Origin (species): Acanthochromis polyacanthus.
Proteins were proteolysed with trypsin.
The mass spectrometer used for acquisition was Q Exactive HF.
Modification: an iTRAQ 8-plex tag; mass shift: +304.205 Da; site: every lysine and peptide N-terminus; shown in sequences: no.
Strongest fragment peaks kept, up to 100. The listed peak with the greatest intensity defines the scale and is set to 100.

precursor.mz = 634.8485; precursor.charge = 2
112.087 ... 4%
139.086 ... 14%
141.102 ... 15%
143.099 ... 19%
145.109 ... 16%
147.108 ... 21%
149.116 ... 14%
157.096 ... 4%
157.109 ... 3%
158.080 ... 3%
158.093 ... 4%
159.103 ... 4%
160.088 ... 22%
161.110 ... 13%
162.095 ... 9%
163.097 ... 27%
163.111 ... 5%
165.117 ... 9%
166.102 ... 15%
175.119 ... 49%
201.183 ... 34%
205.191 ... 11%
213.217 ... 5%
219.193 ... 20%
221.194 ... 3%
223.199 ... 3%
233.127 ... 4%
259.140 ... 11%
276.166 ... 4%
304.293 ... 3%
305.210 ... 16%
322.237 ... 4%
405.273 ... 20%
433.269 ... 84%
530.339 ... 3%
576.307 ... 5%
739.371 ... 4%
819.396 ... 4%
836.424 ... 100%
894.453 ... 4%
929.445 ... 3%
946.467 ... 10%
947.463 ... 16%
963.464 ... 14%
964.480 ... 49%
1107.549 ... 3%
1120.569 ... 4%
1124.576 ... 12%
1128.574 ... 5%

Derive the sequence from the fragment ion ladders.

A neutral mass of 1267.682 Da follows from the precursor at m/z 634.8485 with charge 2+.

Reading the y ions from the C-terminus, with water plus a proton (19.018) as the start:
y1 175.119: +156.101 = R
y2 276.166: +101.047 = T
y? 576.307: +300.141 = maybe H + Y, or N + W; order not shown
y? 739.371: +163.064 = Y
y? 836.424: +97.053 = P
From: last y ion; to: whole peptide (MH+); difference: 432.27 = Q with the terminal +304.21

For the b series, read from the N-terminus and start from a proton (1.007):
b1 433.269: +432.262 = Q with the terminal +304.21
b? 894.453: +461.184 = a gap (residues unknown)
Step from the final b ion to the whole peptide (MH+ - H2O): 356.23 = a gap (residues unknown)

Joining the ladders at b 894.453 and y 576.307: 201.06 = maybe N + S; order not shown
Joining the ladders at b 894.453 and y 276.166: 99.08 = V

From these steps alone: QPY(201.06 Da)VTR.

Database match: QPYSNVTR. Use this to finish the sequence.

SN accounts for the 201.06 gap (calc. 201.075).
Whole peptide: calculated 1267.683 Da, measured 1267.682.

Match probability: 99%
Peak identities:
  175.12 y1
  276.17 y2
  576.31 y5
  739.37 y6
  836.42 y7
  433.27 b1
  894.45 b5
  157.11 y1-H2O
  158.09 y1-NH3
  259.14 y2-NH3
  819.40 y7-NH3
  405.27 a1
  112.09 Imm-R-NH3
  305.21 tag ion